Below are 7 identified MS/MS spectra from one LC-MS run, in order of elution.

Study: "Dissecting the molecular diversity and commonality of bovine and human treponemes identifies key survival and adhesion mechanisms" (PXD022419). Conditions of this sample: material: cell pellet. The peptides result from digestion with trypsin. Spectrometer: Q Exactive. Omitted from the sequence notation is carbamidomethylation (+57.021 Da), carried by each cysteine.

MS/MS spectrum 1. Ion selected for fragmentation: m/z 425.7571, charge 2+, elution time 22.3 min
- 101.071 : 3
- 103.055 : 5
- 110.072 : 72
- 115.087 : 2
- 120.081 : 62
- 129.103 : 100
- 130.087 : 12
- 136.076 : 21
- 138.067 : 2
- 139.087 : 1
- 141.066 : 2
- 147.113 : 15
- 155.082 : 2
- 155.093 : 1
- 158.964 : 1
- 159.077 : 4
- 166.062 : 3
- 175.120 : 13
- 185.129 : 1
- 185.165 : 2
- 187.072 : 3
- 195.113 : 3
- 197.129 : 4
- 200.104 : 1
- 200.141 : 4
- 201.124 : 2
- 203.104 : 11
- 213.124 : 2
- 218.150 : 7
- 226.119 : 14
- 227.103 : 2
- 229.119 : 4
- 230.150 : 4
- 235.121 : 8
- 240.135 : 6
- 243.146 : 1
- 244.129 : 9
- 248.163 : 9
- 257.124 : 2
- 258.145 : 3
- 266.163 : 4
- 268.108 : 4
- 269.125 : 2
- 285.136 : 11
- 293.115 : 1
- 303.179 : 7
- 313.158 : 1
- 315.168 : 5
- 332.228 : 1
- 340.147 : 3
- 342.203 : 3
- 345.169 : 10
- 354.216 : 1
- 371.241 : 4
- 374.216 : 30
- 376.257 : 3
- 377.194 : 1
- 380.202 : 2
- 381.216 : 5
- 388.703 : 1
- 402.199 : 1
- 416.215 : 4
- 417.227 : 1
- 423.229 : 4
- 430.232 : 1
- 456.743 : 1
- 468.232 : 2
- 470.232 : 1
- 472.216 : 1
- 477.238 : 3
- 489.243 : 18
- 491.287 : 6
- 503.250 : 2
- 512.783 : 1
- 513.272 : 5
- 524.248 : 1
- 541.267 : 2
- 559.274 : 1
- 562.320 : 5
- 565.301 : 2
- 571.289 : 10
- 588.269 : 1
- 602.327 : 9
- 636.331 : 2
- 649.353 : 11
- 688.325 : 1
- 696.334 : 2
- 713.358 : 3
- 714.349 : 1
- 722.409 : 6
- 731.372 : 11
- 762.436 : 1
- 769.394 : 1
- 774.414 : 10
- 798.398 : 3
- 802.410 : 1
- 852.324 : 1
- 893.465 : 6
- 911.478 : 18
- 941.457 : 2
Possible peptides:
1) KDLIYAK [strong, 90%]
Explained peaks: 147.113 [y1]; 218.150 [y2]; 381.216 [y3]; 722.409 [y6]; 244.129 [b2]; 129.103 [y1-H2O]; 130.087 [y1-NH3]; 200.141 [y2-H2O]; 201.124 [y2-NH3]; 226.119 [b2-H2O]; 227.103 [b2-NH3]; 136.076 [Y immonium]
Probably mixed in: FHKEETAKELDAQR, charge 4, m/z 426.22; its peaks: 175.120 [y1]; 285.136 [b2]; 303.179 [y2]; 374.216 [y3]; 489.243 [y4]; 602.327 [y5]; 731.372 [y6]

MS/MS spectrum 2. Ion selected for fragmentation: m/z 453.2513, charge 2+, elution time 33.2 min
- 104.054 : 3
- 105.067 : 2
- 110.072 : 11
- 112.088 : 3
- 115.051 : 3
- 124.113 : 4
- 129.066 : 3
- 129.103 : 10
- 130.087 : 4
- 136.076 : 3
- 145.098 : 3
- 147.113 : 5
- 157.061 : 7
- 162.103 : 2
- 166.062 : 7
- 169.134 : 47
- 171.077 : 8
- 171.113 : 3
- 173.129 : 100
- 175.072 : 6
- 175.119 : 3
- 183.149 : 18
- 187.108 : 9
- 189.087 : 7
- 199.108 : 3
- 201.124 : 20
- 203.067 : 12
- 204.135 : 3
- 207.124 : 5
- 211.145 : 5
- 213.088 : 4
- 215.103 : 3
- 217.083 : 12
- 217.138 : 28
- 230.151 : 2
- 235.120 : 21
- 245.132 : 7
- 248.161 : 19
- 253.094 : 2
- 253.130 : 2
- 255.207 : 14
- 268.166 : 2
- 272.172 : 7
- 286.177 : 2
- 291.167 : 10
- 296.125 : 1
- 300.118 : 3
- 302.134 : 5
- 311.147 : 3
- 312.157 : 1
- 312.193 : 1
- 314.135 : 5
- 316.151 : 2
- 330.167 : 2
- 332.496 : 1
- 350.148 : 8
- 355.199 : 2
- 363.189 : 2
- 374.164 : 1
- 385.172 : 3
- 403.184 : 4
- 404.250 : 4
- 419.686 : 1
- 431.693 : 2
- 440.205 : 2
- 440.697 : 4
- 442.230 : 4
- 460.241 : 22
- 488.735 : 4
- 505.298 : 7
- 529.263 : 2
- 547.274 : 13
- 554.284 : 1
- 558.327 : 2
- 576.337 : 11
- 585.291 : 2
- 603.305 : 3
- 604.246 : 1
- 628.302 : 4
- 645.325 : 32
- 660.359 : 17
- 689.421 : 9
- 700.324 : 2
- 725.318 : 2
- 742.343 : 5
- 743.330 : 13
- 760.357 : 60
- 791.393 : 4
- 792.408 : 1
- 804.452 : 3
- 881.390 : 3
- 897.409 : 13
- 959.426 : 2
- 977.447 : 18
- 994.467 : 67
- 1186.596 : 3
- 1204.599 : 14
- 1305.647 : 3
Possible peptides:
1) TDLATLSGK [strong, 90%]
Explained peaks: 147.113 [y1]; 204.135 [y2]; 291.167 [y3]; 404.250 [y4]; 505.298 [y5]; 576.337 [y6]; 689.421 [y7]; 804.452 [y8]; 217.083 [b2]; 330.167 [b3]; 129.103 [y1-H2O]; 130.087 [y1-NH3]; 187.108 [y2-NH3]; 558.327 [y6-H2O]; 312.157 [b3-H2O]; 189.087 [a2]
Probably mixed in: LMISPDTK, charge 2, m/z 452.75; its peaks: 245.132 [b2]; 248.161 [y2]; 363.189 [y3]; 460.241 [y4]; 547.274 [y5]; 660.359 [y6]

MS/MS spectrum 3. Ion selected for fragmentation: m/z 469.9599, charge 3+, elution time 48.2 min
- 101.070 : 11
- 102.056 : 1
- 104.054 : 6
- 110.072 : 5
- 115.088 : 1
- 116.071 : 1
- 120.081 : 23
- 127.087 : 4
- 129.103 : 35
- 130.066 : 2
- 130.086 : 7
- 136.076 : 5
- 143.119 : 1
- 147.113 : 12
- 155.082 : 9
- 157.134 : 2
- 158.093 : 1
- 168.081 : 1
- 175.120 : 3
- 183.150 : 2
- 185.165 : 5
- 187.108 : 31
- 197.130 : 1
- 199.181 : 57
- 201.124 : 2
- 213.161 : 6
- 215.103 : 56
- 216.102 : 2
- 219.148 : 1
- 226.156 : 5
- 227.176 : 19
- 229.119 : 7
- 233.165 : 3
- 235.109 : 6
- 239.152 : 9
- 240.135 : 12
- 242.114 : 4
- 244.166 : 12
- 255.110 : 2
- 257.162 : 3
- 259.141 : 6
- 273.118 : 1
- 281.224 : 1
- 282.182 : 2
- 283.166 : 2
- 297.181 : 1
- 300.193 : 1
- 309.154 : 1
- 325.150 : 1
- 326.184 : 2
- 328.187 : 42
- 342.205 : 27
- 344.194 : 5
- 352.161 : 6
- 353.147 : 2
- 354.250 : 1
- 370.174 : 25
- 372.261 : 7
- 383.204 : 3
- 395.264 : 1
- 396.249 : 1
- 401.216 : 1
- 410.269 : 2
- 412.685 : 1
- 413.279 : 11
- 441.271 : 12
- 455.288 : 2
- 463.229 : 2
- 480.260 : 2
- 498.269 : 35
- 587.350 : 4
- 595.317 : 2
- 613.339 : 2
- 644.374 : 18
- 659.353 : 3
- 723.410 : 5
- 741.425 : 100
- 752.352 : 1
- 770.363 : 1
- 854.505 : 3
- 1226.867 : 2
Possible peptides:
1) LLDVLLPGSQKPK [very strong, 99%]
Explained peaks: 147.113 [y1]; 244.166 [y2]; 372.261 [y3]; 587.350 [y5]; 644.374 [y6]; 741.425 [y7]; 854.505 [y8]; 227.176 [b2]; 342.205 [b3]; 441.271 [b4]; 129.103 [y1-H2O]; 130.086 [y1-NH3]; 226.156 [y2-H2O]; 354.250 [y3-H2O]; 723.410 [y7-H2O]; 199.181 [a2]; 413.279 [a4]; 242.114 [internal-PGS]; 255.110 [internal-GSQ-H2O]; 273.118 [internal-GSQ]; 326.184 [internal-SQK-H2O]; 328.187 [internal-LDV]; 344.194 [internal-SQK]; 370.174 [internal-PGSQ]; 401.216 [internal-GSQK]; 498.269 [internal-PGSQK]; 595.317 [internal-PGSQKP]; 101.070 [Q immonium]

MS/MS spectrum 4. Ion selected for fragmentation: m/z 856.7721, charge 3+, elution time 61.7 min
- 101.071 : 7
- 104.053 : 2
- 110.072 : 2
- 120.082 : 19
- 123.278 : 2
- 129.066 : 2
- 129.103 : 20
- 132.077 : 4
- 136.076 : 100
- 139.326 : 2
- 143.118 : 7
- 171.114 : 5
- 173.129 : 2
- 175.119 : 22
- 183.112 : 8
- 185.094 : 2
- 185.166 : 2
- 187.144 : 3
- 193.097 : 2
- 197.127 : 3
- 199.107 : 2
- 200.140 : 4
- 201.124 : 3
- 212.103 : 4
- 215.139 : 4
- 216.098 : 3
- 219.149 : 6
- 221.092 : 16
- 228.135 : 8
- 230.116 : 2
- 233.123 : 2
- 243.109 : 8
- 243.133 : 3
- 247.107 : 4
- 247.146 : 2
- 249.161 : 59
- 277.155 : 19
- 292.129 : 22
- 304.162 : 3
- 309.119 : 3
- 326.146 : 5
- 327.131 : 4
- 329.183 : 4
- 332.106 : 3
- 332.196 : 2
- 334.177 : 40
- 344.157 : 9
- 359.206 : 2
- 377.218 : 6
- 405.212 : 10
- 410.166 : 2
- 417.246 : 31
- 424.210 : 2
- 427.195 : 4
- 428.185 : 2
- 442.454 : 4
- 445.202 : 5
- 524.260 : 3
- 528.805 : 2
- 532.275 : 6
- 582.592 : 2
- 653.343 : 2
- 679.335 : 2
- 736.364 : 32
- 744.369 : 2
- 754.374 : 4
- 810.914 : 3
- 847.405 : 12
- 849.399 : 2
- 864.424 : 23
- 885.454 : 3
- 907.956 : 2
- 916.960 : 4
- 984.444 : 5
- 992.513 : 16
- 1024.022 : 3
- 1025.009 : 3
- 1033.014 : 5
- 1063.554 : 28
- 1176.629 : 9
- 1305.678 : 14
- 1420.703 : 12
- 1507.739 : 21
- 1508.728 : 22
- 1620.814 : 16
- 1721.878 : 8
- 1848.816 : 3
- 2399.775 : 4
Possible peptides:
1) LYGAVTNQTLSDELAKQGFDIER [very strong, 99%]
Explained peaks: 175.119 [y1]; 304.162 [y2]; 417.246 [y3]; 532.275 [y4]; 679.335 [y5]; 736.364 [y6]; 864.424 [y7]; 992.513 [y8]; 1063.554 [y9]; 1176.629 [y10]; 1305.678 [y11]; 653.343 [y11²⁺]; 1420.703 [y12]; 1507.739 [y13]; 754.374 [y13²⁺]; 1620.814 [y14]; 810.914 [y14²⁺]; 1721.878 [y15]; 1033.014 [y18²⁺]; 277.155 [b2]; 334.177 [b3]; 405.212 [b4]; 916.960 [b17²⁺]; 847.405 [y7-NH3]; 1024.022 [y18-H2O²⁺]; 907.956 [b17-H2O²⁺]; 249.161 [a2]; 377.218 [a4]; 129.066 [internal-GA]; 143.118 [internal-AV-CO]; 171.114 [internal-AV]; 173.129 [internal-VT-CO]; 183.112 [internal-VT-H2O]; 187.144 [internal-TL-CO]; 193.097 [internal-YG-CO]; 197.127 [internal-TL-H2O]; 200.140 [internal-AK]; 201.124 [internal-VT]; 212.103 [internal-QT-H2O]; 215.139 [internal-TL]; 216.098 [internal-TN]; 221.092 [internal-YG]; 228.135 [internal-GAV]; 230.116 [internal-QT]; 243.109 [internal-NQ]; 243.133 [internal-EL]; 292.129 [internal-YGA]; 326.146 [internal-TNQ-H2O]; 329.183 [internal-GAVT]; 344.157 [internal-TNQ]; 445.202 [internal-TNQT]; 101.071 [Q immonium]; 120.082 [F immonium]; 136.076 [Y immonium]

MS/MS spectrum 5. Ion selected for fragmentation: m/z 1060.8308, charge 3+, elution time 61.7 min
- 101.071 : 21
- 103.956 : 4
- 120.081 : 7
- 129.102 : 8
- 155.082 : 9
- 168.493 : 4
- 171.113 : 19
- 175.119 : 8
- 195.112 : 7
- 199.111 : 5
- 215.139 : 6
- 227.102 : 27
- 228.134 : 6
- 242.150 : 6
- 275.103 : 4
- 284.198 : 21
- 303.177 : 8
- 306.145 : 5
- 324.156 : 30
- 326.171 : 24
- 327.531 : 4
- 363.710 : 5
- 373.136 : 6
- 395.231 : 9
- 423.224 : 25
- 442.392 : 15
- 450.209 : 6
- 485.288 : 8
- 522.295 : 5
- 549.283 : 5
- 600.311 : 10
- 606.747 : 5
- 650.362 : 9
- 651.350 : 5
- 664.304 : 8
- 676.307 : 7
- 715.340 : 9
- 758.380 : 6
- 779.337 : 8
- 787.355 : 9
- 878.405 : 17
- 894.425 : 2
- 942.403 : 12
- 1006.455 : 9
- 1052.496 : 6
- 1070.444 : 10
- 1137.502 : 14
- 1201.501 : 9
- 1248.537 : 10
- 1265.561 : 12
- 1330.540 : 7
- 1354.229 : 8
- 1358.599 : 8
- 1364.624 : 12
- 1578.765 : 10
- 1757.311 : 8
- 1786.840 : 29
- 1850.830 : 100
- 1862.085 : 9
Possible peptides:
1) FTLQEDAVGPGSQPPEVVQMQYDDVM(ox)QR [strong, 90%]
Explained peaks: 175.119 [y1]; 303.177 [y2]; 450.209 [y3]; 549.283 [y4]; 664.304 [y5]; 779.337 [y6]; 942.403 [y7]; 1070.444 [y8]; 1201.501 [y9]; 1850.830 [y15]; 600.311 [y5-CH4SO]; 715.340 [y6-CH4SO]; 878.405 [y7-CH4SO]; 1006.455 [y8-CH4SO]; 1137.502 [y9-CH4SO]; 1265.561 [y10-CH4SO]; 1364.624 [y11-CH4SO]; 1786.840 [y15-CH4SO]; 787.355 [b7-H2O]; 228.134 [internal-AVG]; 306.145 [internal-PPE-H2O]; 324.156 [internal-PPE]; 326.171 [internal-PEV]; 373.136 [internal-QED]; 423.224 [internal-PPEV]; 522.295 [internal-PPEVV]; 101.071 [Q immonium]; 120.081 [F immonium]

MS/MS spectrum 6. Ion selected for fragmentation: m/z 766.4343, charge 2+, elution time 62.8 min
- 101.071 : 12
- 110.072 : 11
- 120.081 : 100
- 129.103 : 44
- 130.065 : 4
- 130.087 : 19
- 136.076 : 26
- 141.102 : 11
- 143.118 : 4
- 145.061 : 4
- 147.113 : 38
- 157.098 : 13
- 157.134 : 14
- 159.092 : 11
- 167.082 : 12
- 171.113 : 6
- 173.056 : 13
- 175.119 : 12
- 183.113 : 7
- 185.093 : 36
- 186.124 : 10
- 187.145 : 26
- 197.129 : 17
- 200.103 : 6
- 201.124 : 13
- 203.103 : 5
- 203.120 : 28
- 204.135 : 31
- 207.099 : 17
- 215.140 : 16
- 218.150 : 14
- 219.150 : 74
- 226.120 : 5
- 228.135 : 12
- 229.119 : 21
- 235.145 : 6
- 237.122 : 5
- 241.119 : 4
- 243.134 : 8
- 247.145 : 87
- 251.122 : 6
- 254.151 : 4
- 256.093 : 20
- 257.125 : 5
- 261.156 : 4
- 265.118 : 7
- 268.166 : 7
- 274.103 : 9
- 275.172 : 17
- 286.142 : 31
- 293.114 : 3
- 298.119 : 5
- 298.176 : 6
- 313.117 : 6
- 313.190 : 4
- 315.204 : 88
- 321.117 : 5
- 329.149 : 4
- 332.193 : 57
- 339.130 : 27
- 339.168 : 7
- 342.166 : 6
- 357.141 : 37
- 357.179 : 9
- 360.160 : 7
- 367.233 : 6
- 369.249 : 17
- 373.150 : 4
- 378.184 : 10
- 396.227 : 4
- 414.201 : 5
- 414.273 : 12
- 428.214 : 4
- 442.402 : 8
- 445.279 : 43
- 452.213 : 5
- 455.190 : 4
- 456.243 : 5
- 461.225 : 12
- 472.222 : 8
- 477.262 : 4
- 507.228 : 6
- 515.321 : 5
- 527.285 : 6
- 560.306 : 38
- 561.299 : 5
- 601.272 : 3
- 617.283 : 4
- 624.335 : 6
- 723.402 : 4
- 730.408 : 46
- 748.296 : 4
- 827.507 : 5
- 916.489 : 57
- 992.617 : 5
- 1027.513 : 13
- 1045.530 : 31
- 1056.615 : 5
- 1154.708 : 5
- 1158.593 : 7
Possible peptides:
1) VFMVEVQALTVPAK [very strong, 99%]
Explained peaks: 147.113 [y1]; 218.150 [y2]; 315.204 [y3]; 414.273 [y4]; 515.321 [y5]; 827.507 [y8]; 247.145 [b2]; 378.184 [b3]; 129.103 [y1-H2O]; 130.087 [y1-NH3]; 201.124 [y2-NH3]; 298.176 [y3-NH3]; 219.150 [a2]; 268.166 [internal-VPA]; 313.190 [internal-QAL]; 339.168 [internal-EVQ-H2O]; 357.179 [internal-EVQ]; 360.160 [internal-MVE]; 428.214 [internal-EVQA]; 456.243 [internal-VEVQ]; 507.228 [internal-FMVE]; 101.071 [Q immonium]; 120.081 [F immonium]
Probably mixed in: GDTTLEWGIDLGAGK, charge 2, m/z 766.89; its peaks: 173.056 [b2]; 204.135 [y2]; 274.103 [b3]; 275.172 [y3]; 332.193 [y4]; 445.279 [y5]; 560.306 [y6]; 617.283 [b6]; 730.408 [y8]; 916.489 [y9]; 1045.530 [y10]

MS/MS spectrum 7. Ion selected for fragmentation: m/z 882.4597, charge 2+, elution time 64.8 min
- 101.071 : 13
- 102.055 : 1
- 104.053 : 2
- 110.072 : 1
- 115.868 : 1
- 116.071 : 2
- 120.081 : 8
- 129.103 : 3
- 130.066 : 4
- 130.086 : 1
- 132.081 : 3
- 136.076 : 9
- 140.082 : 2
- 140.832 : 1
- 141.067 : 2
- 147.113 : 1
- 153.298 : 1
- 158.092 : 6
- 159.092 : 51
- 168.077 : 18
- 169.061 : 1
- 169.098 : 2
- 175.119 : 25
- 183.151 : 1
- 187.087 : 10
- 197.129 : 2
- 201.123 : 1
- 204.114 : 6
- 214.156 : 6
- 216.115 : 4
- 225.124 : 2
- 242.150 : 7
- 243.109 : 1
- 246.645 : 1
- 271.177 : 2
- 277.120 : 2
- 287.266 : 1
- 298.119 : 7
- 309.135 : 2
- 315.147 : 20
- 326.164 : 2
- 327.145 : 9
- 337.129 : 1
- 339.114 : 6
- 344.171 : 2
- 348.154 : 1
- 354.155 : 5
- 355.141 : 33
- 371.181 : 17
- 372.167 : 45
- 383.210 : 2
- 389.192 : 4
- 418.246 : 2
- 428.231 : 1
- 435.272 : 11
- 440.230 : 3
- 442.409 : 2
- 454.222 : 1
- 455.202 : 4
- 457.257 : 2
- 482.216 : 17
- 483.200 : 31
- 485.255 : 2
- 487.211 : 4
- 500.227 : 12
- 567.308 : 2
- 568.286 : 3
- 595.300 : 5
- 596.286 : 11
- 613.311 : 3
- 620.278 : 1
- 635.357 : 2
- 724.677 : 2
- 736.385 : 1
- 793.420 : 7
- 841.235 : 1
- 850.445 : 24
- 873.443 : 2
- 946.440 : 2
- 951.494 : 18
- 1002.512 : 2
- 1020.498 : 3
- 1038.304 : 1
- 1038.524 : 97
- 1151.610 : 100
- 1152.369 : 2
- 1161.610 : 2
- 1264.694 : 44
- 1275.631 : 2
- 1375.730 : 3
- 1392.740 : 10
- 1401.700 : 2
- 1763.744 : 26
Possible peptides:
1) QGWQIISTGGTAEFLR [very strong, 99%]
Explained peaks: 175.119 [y1]; 435.272 [y3]; 635.357 [y5]; 793.420 [y7]; 850.445 [y8]; 951.494 [y9]; 1038.524 [y10]; 1151.610 [y11]; 1264.694 [y12]; 1392.740 [y13]; 372.167 [b3]; 500.227 [b4]; 613.311 [b5]; 271.177 [y2-NH3]; 418.246 [y3-NH3]; 567.308 [y11-H2O²⁺]; 1375.730 [y13-NH3]; 168.077 [b2-H2O]; 169.061 [b2-NH3]; 354.155 [b3-H2O]; 355.141 [b3-NH3]; 482.216 [b4-H2O]; 483.200 [b4-NH3]; 595.300 [b5-H2O]; 596.286 [b5-NH3]; 101.071 [a1]; 158.092 [a2]; 344.171 [a3]; 201.123 [internal-IS]; 214.156 [internal-QI-CO]; 242.150 [internal-QI]; 277.120 [internal-EF]; 315.147 [internal-WQ]; 348.154 [internal-AEF]; 428.231 [internal-WQI]; 485.255 [internal-GWQI]; 102.055 [E immonium]; 120.081 [F immonium]; 159.092 [W immonium]